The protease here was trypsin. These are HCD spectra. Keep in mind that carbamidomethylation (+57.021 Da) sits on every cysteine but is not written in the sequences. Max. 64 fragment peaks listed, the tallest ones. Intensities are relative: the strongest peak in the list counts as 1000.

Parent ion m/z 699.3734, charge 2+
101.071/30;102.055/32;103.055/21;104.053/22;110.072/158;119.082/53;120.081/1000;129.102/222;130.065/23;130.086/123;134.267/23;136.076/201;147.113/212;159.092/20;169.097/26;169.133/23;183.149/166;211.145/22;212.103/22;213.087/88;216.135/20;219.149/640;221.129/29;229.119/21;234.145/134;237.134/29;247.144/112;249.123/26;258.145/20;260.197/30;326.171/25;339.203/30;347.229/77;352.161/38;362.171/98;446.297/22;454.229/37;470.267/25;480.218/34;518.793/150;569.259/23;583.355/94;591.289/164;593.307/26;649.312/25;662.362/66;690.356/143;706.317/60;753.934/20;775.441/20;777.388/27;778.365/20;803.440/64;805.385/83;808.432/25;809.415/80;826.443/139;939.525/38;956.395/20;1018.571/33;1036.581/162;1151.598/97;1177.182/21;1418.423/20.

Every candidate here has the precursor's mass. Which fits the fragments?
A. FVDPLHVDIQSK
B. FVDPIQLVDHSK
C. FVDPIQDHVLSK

Option C. The counts of b and y ions that match are 11 for A, 10 for B and 13 for C.

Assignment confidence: secure, 99%
Labelled peaks: {"y1": 147.113, "y2": 234.145, "y3": 347.229, "y4": 446.297, "y5": 583.355, "y7": 826.443, "y8": 939.525, "y8++": 470.267, "y9": 1036.581, "y9++": 518.793, "y10": 1151.598, "b2": 247.144, "b3": 362.171, "y1-H2O": 129.102, "y1-NH3": 130.086, "y2-H2O": 216.135, "y7-H2O": 808.432, "y7-NH3": 809.415, "y9-H2O": 1018.571, "a2": 219.149, "int PI-CO": 183.149, "int PI": 211.145, "int DP": 213.087, "int HV": 237.134, "int DPI": 326.171, "int PIQ": 339.203, "int DHV": 352.161, "int DPIQ": 454.229, "int QDHV": 480.218, "int PIQDH": 591.289, "int PIQDHV": 690.356, "immonium Q": 101.071, "immonium H": 110.072, "immonium F": 120.081}